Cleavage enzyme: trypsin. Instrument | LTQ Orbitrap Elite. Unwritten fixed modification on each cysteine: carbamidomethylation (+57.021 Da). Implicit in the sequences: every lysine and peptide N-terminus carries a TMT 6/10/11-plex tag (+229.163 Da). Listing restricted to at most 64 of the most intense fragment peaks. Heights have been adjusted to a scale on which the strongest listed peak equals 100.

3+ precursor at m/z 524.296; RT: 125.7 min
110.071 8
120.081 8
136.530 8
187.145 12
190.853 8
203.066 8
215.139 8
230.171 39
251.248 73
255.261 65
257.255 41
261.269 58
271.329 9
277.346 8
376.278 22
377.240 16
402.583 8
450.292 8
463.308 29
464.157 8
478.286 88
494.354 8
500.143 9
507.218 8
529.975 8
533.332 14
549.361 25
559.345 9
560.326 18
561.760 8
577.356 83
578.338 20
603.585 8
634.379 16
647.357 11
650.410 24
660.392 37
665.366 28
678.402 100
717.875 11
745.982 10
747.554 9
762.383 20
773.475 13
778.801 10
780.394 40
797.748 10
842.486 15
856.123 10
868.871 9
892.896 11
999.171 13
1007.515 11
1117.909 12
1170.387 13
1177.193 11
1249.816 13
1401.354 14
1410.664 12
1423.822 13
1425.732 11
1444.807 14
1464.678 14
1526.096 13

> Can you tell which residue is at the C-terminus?
K, lysine.

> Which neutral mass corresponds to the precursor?
1569.866 Da, from (m/z − 1.00728) × 3.

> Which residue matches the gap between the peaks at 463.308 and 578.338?
Delta = 115.030; match: aspartate (D) (residue mass 115.027).

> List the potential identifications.
FTVTIDSDSK
Certainty: 99%

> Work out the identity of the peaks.
m/z 376.278: y1 +K
m/z 463.308: y2 +S
m/z 578.338: y3 +D
m/z 665.366: y4 +S
m/z 780.394: y5 +D
m/z 377.240: b1 +F
m/z 478.286: b2 +T
m/z 577.356: b3 +V
m/z 678.402: b4 +T
m/z 560.326: y3-H2O
m/z 647.357: y4-H2O
m/z 762.383: y5-H2O
m/z 559.345: b3-H2O
m/z 660.392: b4-H2O
m/z 773.475: b5-H2O
m/z 450.292: a2
m/z 549.361: a3
m/z 650.410: a4
m/z 187.145: internal TI-CO
m/z 203.066: internal DS
m/z 215.139: internal TI
m/z 120.081: immonium F
m/z 230.171: cleaved tag

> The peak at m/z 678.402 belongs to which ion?
It is b4 at m/z 678.402: the first 4 residues (FTVT), charge 1+.

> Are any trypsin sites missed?
Missed sites: 0.

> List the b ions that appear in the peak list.
b1, b2, b3 and b4.

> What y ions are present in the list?
y1, y2, y3, y4 and y5.